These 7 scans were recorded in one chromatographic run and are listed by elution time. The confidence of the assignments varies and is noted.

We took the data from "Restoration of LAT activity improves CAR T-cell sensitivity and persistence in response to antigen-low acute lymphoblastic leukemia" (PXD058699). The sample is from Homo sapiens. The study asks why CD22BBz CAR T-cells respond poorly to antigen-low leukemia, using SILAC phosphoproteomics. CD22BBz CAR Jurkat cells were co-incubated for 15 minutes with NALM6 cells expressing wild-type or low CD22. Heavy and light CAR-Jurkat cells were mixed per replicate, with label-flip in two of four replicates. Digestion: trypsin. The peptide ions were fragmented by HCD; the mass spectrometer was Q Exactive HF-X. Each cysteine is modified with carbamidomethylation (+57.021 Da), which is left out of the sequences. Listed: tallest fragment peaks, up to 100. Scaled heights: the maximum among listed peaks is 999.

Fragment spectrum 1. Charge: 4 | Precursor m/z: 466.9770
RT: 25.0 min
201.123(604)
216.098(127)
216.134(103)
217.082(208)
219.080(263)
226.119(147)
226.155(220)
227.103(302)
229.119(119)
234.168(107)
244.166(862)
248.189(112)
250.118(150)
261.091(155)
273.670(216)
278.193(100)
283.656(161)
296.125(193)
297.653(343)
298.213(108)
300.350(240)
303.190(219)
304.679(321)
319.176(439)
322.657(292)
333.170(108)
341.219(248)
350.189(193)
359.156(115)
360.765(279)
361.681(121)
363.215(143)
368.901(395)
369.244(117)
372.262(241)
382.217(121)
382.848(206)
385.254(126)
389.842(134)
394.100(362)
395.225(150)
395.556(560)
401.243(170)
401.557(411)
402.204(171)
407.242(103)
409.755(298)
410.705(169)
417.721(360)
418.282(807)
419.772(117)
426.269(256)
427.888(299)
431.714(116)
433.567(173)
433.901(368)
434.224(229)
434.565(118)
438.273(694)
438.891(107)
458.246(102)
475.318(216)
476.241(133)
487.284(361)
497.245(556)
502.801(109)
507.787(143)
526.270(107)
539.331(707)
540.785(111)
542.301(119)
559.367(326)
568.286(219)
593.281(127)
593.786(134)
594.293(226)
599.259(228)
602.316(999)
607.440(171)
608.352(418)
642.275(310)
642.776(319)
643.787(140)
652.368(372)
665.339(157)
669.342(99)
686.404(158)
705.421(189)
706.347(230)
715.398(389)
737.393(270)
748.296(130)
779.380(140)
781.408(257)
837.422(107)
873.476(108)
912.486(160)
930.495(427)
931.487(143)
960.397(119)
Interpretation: TADGRVS[Phospho]PAGGTLDDKPK (confidence 0.90); else T[Phospho]ADGRVSPAGGTLDDKPK (confidence 0.10)
Same sequence; the site is what is uncertain.
Interpreted peaks (first sequence): 244.17 [y2], 372.26 [y3], 487.28 [y4], 602.32 [y5], 715.40 [y6], 873.48 [y8], 930.50 [y9], 226.16 [y2-H2O], 912.49 [y9-H2O], 540.79 [y11-H2O++], 669.34 [b7-H3PO4], 837.42 [b9-H3PO4], 476.24 [b11-H3PO4++]

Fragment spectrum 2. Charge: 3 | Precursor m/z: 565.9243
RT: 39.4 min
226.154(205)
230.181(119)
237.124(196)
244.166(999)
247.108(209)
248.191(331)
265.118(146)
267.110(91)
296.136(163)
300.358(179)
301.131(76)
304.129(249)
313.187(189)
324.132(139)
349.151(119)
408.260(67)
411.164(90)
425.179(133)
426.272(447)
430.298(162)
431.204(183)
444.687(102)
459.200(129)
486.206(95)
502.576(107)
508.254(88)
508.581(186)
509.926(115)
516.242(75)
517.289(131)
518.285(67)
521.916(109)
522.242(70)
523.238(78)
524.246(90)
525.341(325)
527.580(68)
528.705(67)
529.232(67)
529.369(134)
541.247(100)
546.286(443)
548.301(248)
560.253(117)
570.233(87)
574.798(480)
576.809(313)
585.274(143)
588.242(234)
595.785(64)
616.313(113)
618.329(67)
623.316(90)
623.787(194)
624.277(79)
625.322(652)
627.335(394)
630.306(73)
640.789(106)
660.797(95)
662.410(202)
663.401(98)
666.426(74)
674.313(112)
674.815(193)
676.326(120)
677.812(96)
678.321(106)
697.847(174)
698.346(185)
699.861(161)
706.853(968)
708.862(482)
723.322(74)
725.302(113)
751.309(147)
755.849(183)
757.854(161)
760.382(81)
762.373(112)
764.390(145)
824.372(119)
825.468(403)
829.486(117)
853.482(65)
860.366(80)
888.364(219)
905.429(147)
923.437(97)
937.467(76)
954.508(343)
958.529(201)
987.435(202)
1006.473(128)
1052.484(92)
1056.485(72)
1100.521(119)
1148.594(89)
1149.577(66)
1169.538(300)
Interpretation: GQYTGHEYHVLS[Phospho]PK (confidence 0.99)
Interpreted peaks: 244.17 [y2], 411.16 [y3], 524.25 [y4], 623.32 [y5], 760.38 [y6], 923.44 [y7], 1052.48 [y8], 623.79 [y10++], 674.31 [y11++], 755.85 [y12++], 349.15 [b3], 226.15 [y2-H2O], 313.19 [y3-H3PO4], 426.27 [y4-H3PO4], 525.34 [y5-H3PO4], 662.41 [y6-H3PO4], 825.47 [y7-H3PO4], 905.43 [y7-H2O], 954.51 [y8-H3PO4], 546.29 [y9-H3PO4++], 1148.59 [y10-H3PO4], 574.80 [y10-H3PO4++], 625.32 [y11-H3PO4++], 706.85 [y12-H3PO4++], 528.71 [b9-NH3++], 677.81 [b12-H3PO4++], 560.25 [p-NH3+++], 237.12 [int. YT-CO], 247.11 [int. YT-H2O], 265.12 [int. YT], 267.11 [int. HE], 296.14 [int. TGH], 301.13 [int. YH], 324.13 [int. GHE], 425.18 [int. TGHE], 459.20 [int. YTGH]

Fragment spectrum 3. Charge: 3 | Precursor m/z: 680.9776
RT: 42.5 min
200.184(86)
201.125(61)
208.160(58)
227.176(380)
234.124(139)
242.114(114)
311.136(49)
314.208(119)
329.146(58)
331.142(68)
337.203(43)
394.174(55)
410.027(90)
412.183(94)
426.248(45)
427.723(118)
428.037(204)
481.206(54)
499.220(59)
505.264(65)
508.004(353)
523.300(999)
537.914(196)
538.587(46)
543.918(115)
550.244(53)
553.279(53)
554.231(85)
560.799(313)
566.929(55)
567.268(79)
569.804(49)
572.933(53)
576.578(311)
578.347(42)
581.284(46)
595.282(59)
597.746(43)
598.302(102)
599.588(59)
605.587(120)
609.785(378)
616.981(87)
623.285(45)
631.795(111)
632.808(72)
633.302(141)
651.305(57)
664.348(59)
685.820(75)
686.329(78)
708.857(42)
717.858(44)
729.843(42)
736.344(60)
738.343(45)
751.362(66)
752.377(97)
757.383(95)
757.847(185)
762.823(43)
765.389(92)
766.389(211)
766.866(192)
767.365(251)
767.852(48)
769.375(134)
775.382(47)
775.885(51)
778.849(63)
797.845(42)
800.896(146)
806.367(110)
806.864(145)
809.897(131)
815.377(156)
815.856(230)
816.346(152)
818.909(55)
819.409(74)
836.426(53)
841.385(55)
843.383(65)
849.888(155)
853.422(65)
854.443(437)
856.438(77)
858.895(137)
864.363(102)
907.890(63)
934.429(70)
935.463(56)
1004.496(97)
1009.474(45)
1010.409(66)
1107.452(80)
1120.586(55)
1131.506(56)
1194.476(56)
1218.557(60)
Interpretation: IISPGSST[Phospho]PSSTRS[Phospho]PPPGR (confidence 0.55); else IISPGSST[Phospho]PSS[Phospho]TRSPPPGR (confidence 0.10); else IISPGSST[Phospho]PS[Phospho]STRSPPPGR (confidence 0.05); else IISPGSST[Phospho]PSST[Phospho]RSPPPGR (confidence 0.05)
Same sequence; the site is what is uncertain.
Interpreted peaks (first sequence): 426.25 [y4], 523.30 [y5], 1218.56 [y11], 609.79 [y11++], 864.36 [y16++], 576.58 [y16+++], 605.59 [y17+++], 227.18 [b2], 314.21 [b3], 1120.59 [y11-H3PO4], 560.80 [y11-H3PO4++], 651.31 [y12-H3PO4++], 738.34 [y14-H3PO4++], 815.38 [y16-H3PO4++], 858.90 [y17-H3PO4++], 242.11 [int. SPG], 329.15 [int. SPGS]

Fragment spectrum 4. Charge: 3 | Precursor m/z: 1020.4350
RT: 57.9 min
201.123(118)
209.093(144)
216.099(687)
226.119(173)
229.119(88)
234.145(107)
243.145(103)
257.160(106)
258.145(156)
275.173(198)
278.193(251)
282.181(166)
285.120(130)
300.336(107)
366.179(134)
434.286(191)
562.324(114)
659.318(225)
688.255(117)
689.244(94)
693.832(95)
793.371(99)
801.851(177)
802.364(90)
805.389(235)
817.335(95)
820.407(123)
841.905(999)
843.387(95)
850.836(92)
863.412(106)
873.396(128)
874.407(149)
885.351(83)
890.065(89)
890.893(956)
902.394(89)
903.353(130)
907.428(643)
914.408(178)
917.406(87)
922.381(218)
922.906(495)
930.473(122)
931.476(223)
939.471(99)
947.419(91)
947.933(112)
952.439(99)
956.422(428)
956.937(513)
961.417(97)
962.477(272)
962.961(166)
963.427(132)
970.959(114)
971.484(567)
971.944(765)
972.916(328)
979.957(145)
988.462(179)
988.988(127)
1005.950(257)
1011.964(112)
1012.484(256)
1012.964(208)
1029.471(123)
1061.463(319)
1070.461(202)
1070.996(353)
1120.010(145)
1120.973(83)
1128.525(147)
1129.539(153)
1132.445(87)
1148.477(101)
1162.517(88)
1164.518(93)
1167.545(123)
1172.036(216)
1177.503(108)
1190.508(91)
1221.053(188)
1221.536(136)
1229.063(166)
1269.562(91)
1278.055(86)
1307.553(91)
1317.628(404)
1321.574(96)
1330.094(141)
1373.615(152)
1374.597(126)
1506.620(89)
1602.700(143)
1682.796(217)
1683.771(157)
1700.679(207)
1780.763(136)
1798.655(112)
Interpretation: NTSSDNSDVEVMPAQS[Phospho]PREDEESSIQK (confidence 0.99)
Interpreted peaks: 275.17 [y2], 562.32 [y5], 820.41 [y7], 1317.63 [y11], 659.32 [y11++], 1780.76 [y15], 890.89 [y15++], 956.42 [y16++], 1005.95 [y17++], 1070.46 [y18++], 1120.01 [y19++], 1177.50 [y20++], 1221.05 [y21++], 1278.06 [y22++], 216.10 [b2], 1148.48 [b11], 257.16 [y2-H2O], 258.15 [y2-NH3], 693.83 [y12-H3PO4++], 793.37 [y14-H3PO4++], 1682.80 [y15-H3PO4], 841.91 [y15-H3PO4++], 907.43 [y16-H3PO4++], 947.42 [y16-H2O++], 1061.46 [y18-H2O++], 1071.00 [y19-H3PO4++], 1128.53 [y20-H3PO4++], 1172.04 [y21-H3PO4++], 1229.06 [y22-H3PO4++], 1269.56 [y22-NH3++], 1330.09 [y24-H3PO4++], 1373.62 [y25-H3PO4++], 285.12 [b3-H2O], 688.26 [b7-H2O], 689.24 [b7-NH3], 201.12 [int. SI], 229.12 [int. VE]

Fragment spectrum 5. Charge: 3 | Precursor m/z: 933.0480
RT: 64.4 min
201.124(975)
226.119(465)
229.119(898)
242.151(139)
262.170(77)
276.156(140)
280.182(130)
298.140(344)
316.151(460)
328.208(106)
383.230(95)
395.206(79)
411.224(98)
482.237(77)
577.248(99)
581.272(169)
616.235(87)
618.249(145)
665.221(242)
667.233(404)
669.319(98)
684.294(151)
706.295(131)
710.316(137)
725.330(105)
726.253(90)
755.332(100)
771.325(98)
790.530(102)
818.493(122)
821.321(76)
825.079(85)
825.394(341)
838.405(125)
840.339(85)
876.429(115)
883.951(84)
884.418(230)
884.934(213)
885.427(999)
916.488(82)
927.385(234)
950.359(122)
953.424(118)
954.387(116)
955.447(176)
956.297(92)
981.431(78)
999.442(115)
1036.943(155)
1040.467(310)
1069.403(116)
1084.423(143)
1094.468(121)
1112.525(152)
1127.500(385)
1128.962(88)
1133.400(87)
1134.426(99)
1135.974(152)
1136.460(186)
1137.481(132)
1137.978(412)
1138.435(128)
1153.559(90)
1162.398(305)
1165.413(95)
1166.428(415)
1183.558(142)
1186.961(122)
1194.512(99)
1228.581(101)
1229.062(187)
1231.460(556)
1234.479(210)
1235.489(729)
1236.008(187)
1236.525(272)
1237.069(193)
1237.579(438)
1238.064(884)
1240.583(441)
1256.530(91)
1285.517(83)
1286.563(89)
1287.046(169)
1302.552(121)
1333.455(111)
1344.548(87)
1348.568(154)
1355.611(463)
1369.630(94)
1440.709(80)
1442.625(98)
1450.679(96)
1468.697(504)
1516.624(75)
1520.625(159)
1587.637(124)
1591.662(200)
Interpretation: VESLSDGSSHIAGDLPS[Phospho]DEDEGEDEK (confidence 0.99)
Interpreted peaks: 276.16 [y2], 577.25 [y5], 706.30 [y6], 821.32 [y7], 950.36 [y8], 665.22 [y11++], 229.12 [b2], 316.15 [b3], 999.44 [b10], 1112.53 [b11], 1183.56 [b12], 1240.58 [b13], 1355.61 [b14], 1468.70 [b15], 1231.46 [y11-H3PO4], 616.24 [y11-H3PO4++], 1344.55 [y12-H3PO4], 1587.64 [y15-H3PO4], 1135.97 [y22-H3PO4++], 298.14 [b3-H2O], 411.22 [b4-H2O], 981.43 [b10-H2O], 1450.68 [b15-H2O], 201.12 [a2], 1440.71 [a15], 242.15 [int. IAG]

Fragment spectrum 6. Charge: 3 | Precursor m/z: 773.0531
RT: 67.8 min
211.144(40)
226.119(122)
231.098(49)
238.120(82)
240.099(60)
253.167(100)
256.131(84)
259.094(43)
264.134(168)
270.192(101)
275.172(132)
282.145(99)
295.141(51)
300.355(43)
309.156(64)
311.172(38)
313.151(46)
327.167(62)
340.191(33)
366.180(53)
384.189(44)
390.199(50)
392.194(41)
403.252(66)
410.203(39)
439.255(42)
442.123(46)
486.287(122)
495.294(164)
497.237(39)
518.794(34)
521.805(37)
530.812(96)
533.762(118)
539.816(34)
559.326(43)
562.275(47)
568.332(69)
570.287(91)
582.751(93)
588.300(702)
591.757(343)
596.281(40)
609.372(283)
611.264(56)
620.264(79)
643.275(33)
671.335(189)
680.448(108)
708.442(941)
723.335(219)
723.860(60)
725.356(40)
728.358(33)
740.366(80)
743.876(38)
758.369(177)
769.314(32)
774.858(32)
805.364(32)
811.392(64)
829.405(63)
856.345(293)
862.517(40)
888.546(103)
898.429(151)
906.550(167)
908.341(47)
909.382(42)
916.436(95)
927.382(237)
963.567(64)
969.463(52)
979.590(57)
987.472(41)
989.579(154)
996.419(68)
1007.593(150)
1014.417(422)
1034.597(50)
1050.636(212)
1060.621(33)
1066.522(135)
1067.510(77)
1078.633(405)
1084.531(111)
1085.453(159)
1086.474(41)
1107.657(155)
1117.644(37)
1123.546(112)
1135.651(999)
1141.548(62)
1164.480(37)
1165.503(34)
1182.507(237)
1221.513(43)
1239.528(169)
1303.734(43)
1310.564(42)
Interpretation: IRPLEVPTTAGPASAST[Phospho]PTDGAK (confidence 0.98)
Interpreted peaks: 275.17 [y3], 390.20 [y4], 588.30 [y6], 769.31 [y7], 856.35 [y8], 927.38 [y9], 1014.42 [y10], 1085.45 [y11], 1182.51 [y12], 591.76 [y12++], 1239.53 [y13], 620.26 [y13++], 1310.56 [y14], 805.36 [y17++], 270.19 [b2], 609.37 [b5], 708.44 [b6], 403.25 [b7++], 906.55 [b8], 1007.59 [b9], 1078.63 [b10], 539.82 [b10++], 1135.65 [b11], 568.33 [b11++], 1303.73 [b13], 570.29 [y6-H2O], 671.34 [y7-H3PO4], 758.37 [y8-H3PO4], 829.41 [y9-H3PO4], 909.38 [y9-H2O], 916.44 [y10-H3PO4], 987.47 [y11-H3PO4], 1084.53 [y12-H3PO4], 582.75 [y12-H2O++], 1141.55 [y13-H3PO4], 1221.51 [y13-H2O], 611.26 [y13-H2O++], 253.17 [b2-NH3], 989.58 [b9-H2O], 495.29 [b9-H2O++], 1060.62 [b10-H2O], 530.81 [b10-H2O++], 1117.64 [b11-H2O], 559.33 [b11-H2O++], 680.45 [a6], 979.59 [a9], 1050.64 [a10], 1107.66 [a11], 211.14 [int. PL], 226.12 [int. AGP], 238.12 [int. PAS-H2O], 256.13 [int. PAS], 313.15 [int. GPAS], 327.17 [int. TAGP], 439.26 [int. PLEV]

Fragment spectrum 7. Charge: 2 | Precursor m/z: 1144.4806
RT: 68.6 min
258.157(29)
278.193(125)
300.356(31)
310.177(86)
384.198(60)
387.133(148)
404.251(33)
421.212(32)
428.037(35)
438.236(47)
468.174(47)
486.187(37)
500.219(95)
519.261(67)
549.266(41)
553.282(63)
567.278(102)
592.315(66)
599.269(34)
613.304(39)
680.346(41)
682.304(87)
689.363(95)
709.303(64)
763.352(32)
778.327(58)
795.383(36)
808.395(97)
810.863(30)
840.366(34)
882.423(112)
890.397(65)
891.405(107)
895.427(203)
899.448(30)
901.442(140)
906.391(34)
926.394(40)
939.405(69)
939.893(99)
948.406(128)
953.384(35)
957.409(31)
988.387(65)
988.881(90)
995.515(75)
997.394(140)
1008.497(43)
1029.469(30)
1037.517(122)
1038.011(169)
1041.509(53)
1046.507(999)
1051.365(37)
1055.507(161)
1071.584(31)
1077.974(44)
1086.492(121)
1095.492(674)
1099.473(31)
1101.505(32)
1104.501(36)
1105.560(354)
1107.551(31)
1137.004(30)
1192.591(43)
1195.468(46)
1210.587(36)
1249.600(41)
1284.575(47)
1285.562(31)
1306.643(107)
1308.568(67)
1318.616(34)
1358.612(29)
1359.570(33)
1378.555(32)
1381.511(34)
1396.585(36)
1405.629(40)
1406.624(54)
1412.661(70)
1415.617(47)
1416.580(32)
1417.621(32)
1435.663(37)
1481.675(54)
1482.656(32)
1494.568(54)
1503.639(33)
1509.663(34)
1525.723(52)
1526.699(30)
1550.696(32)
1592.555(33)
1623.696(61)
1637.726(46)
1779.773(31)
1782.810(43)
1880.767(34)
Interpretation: RTGS[Phospho]NIS[Phospho]GASSDISLDEQYK (confidence 0.95)
Interpreted peaks: 310.18 [y2], 438.24 [y3], 567.28 [y4], 682.30 [y5], 795.38 [y6], 882.42 [y7], 995.52 [y8], 1412.66 [y13], 258.16 [b2], 709.30 [b6], 421.21 [y3-NH3], 549.27 [y4-H2O], 1481.68 [y14-H3PO4], 384.20 [b4-H3PO4], 778.33 [b7-H3PO4], 906.39 [b9-H3PO4], 1195.47 [b12-H3PO4], 1308.57 [b13-H3PO4], 1623.70 [b16-H3PO4], 1095.49 [p-H3PO4++]